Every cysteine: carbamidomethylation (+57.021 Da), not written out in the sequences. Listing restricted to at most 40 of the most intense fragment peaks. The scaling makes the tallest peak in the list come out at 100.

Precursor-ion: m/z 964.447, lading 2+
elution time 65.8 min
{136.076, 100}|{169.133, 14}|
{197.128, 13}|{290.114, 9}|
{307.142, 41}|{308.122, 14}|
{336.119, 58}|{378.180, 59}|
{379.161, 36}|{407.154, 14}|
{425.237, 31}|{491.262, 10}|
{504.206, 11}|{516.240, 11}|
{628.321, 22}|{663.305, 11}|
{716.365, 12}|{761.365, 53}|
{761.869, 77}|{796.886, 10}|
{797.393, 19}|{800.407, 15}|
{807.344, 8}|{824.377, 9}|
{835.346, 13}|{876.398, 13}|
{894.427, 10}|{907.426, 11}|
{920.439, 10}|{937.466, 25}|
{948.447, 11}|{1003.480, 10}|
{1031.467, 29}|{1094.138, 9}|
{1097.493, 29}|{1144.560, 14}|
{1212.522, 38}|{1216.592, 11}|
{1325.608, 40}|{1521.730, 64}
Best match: N(+0.98)GYAPVLDCHTAHIACK (90%)
PTMs: deamidation on N1
Explained intensity: 84%
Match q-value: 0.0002
Order taken from the database: N1-Y3, T11-A12, C16-K17
Fragment ions: Imm-Y (136.076), internal PV-CO (169.133), internal PV (197.128), y2-NH3+ (290.114), y2+ (307.142), a3+ (308.122), b3+ (336.119), y3+ (378.180), a4+ (379.161), b4+ (407.154), internal PVLD (425.237), y4+ (491.262), b5+ (504.206), y5+ (628.321), y11++ (663.305), b7+ (716.365), y13++ (761.365), y13++ isotope (761.869), y14++ (796.886), y14++ isotope (797.393), y7+ (800.407), y8-NH3+ (920.439), y8+ (937.466), y9+ (1097.493), y10+ (1212.522), y11+ (1325.608), y13+ (1521.730)

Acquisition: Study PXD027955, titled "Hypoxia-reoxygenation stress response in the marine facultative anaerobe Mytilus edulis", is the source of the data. The sample was prepared from Mytilus edulis. The sample: material: digestive gland mitochondria; extract: phosphoprotein enrichment; treatment: hypoxia-reoxygenation (10 min anoxia, 15 min reoxygenation). Protease for the digest: trypsin. Data acquired on Q Exactive.